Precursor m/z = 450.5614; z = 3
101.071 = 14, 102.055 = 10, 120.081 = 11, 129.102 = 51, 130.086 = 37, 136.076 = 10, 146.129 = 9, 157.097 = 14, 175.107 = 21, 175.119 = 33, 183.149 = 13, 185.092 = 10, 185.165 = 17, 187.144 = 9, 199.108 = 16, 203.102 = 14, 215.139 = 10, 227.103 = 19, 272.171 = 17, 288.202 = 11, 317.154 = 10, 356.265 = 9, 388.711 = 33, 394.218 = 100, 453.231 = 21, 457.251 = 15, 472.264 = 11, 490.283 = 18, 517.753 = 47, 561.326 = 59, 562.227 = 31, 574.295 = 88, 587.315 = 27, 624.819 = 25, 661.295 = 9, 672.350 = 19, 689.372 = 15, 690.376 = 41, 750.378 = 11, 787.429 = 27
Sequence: TTLEEYRPQGR
P(correct): 90%
PTMs: none
Chemical formula: C57H92N18O20
Theoretical neutral mass: 1348.6735 Da
Explained intensity: 35%
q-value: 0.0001
Residues the ladder does not order: Y6-R7, P8-G10
Annotation:
m/z 101.07: imm(Q)
m/z 102.06: imm(E)
m/z 136.08: imm(Y)
m/z 175.11: a2
m/z 175.12: y1
m/z 185.09: b2-H2O
m/z 203.10: b2
m/z 388.71: y6²⁺
m/z 453.23: y7²⁺
m/z 457.25: y4
m/z 517.75: y8²⁺
m/z 574.30: y9²⁺
m/z 624.82: y10²⁺

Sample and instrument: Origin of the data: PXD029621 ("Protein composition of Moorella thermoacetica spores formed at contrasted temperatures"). Derived from Moorella thermoacetica ATCC 39073. Conditions of this sample: strain: ATCC 39073; material: spores; treatment: sporulation at 55 °C; medium: meat liver agar; extract: total spore protein extract. Digestion protease: trypsin. The fragmentation method was HCD, and the measurements were made on Exactive Plus.